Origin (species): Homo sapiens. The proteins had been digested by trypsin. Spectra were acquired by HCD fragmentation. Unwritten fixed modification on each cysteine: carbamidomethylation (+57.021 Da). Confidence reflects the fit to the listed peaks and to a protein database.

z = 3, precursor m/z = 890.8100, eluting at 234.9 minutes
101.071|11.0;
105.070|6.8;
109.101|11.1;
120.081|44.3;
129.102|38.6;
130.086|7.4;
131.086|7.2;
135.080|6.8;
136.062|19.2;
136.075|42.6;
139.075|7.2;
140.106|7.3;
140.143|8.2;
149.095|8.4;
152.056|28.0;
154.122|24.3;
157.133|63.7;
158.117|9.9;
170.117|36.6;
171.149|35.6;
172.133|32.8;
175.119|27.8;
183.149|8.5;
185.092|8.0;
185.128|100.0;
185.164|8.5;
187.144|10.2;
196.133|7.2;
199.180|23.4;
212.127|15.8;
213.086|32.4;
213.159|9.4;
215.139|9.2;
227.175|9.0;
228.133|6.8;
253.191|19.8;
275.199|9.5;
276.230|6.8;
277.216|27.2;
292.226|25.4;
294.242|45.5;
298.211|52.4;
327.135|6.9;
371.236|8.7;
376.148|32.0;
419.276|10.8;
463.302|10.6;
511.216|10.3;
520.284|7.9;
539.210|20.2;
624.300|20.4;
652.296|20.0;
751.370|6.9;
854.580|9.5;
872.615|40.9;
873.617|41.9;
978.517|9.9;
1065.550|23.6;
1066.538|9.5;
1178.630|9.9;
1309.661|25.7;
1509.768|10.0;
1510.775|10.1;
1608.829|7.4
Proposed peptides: {"ALLLPDYYLVTVMLSGIKCPTFR": 0.90}
Mods: only the fixed ones; Precursor mass error: -9.1 ppm; From protein: Staphylococcal nuclease domain-containing protein 1 (SND1, Q7KZF4); Precursor neutral mass: 2669.408 Da; Order not fixed by the main ion series: A1-L2, L4-L9, T11-V12, G16-C19, P20-F22
Fragment matches: 120.081 imm(F) | 136.075 imm(Y) | 157.133 a(2) | 175.119 y(1) | 185.128 b(2) | 298.211 b(3) | 376.148 internal PDY | 520.284 y(4) | 539.210 internal PDYY | 652.296 internal PDYYL | 978.517 y(8) | 1065.550 y(9) | 1178.630 y(10) | 1309.661 y(11) | 1509.768 y(13) | 1510.775 y(13) isotope | 1608.829 y(14)